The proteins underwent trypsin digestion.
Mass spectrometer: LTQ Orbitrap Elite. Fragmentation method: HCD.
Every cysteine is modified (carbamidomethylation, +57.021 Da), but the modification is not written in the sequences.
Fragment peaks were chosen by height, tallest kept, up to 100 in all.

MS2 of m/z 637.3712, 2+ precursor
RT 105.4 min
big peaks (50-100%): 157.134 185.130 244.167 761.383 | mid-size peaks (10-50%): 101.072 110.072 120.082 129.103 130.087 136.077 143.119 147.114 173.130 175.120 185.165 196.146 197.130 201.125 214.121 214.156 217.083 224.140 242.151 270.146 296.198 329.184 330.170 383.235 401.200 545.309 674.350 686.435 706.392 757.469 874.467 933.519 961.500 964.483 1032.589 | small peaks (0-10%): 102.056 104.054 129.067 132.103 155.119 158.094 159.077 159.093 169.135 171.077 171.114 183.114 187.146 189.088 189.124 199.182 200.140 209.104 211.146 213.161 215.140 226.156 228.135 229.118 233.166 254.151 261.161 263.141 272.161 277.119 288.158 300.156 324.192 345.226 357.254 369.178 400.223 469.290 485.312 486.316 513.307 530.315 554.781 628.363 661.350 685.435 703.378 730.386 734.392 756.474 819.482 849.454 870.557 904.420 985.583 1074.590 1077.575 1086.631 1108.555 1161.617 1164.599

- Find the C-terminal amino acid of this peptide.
  It is arginine (R).

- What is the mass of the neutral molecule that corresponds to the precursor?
  Mass (neutral) 1272.728 Da, computed as (m/z − 1.00728) × 2.

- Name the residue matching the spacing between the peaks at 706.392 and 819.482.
  Gap: 113.090 | Match: leucine or isoleucine (L/I) | Residue mass: 113.084

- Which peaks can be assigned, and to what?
    175.120 y1
  706.392 y6
  819.482 y7
  933.519 y8
  1032.589 y9
  242.151 b2
  158.094 y1-NH3
  224.140 b2-H2O
  324.192 b3-NH3
  101.072 a1
  214.156 a2
  628.363 p-H2O 2+
  120.082 imm F

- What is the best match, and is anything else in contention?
  #1 QIVNIPSFTVR - very strong
Looks chimeric with: LSISISEAEVAR, 2+, precursor 637.85. Ions: b2 201.125, y3 345.226, y5 545.309, y6 674.350, y7 761.383, y8 874.467, y9 961.500, y10 1074.590, y11 1161.617